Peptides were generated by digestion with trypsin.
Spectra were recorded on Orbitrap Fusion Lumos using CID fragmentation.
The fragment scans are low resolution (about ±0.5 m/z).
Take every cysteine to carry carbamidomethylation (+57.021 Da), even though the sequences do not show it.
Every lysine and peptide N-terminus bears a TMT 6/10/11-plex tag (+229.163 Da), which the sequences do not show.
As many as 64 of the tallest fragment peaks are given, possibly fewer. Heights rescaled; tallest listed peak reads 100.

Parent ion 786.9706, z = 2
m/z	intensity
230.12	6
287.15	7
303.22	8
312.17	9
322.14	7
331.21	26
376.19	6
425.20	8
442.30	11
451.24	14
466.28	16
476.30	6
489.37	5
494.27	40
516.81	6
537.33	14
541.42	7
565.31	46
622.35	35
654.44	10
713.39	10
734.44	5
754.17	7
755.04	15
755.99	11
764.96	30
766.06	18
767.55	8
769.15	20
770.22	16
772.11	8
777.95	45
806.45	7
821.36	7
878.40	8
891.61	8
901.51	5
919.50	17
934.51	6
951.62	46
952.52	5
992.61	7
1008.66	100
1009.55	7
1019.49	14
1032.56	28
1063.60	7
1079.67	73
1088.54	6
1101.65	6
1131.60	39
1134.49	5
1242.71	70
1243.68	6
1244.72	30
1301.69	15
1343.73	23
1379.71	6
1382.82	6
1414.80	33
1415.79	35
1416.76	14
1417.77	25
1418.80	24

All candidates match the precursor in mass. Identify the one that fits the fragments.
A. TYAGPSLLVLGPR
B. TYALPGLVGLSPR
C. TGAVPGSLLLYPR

A.

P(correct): 99%
Matched peaks: 303.22: a1 | 312.17: y3-NH3 | 331.21: b1 | 425.20: y4-NH3 | 442.30: y4 | 466.28: a2 | 494.27: b2 | 537.33: a3 | 541.42: y5 | 565.31: b3 | 622.35: b4 | 654.44: y6 | 767.55: y7 | 777.95: p-H2O^2+ | 806.45: b6 | 901.51: b7-H2O | 919.50: b7 | 934.51: y9-NH3 | 951.62: y9 | 952.52: y9 isotope | 1008.66: y10 | 1009.55: y10 isotope | 1032.56: b8 | 1079.67: y11 | 1131.60: b9 | 1242.71: y12 | 1243.68: y12 isotope | 1244.72: b10 | 1301.69: b11